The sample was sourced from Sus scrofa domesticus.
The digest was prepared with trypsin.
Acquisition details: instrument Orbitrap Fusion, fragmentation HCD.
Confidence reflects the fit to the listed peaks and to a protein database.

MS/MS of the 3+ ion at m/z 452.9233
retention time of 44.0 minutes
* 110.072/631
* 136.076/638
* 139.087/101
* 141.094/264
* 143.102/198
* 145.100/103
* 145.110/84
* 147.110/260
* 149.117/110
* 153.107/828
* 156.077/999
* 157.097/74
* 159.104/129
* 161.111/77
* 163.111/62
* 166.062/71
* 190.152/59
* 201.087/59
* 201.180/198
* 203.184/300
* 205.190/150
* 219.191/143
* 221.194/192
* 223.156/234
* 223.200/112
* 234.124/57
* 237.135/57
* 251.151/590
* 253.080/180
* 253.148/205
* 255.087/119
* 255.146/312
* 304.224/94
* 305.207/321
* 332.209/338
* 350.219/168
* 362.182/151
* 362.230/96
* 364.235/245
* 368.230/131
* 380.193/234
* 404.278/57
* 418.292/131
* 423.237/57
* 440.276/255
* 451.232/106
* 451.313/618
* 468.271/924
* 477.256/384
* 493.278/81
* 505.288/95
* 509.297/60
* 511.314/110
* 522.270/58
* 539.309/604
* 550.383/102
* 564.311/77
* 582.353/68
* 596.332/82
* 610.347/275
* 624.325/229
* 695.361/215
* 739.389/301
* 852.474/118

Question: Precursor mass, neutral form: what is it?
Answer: M = (m/z − 1.00728) × 3 = 1355.748 Da.

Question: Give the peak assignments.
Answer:
- 156.077: y_1 +H
- 255.146: y_2 +V
- 368.230: y_3 +L
- 505.288: y_4 +H
- 253.148: y_4 2+
- 468.271: b_1 +(+304.21)-Y
- 539.309: b_2 +A
- 610.347: b_3 +A
- 739.389: b_4 +E
- 852.474: b_5 +L
- 237.135: y_2-H2O
- 350.219: y_3-H2O
- 440.276: a_1
- 511.314: a_2
- 582.353: a_3
- 362.182: internal ELH-H2O
- 364.235: internal LHL
- 380.193: internal ELH
- 451.232: internal AELH
- 493.278: internal ELHL
- 110.072: imm H
- 136.076: imm Y

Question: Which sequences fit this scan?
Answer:
  (+304.21)-YAAELHLVH, very strong

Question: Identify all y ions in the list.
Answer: y1, y2, y3 and y4.

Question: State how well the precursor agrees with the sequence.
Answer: The expected m/z is 452.9241, making the error -1.7 ppm.

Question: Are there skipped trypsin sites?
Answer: No missed sites.

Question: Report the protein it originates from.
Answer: Carbonic anhydrase 3 (CA3, Q5S1S4), residues 114 to 122 (other genes whose proteins hold it: 11).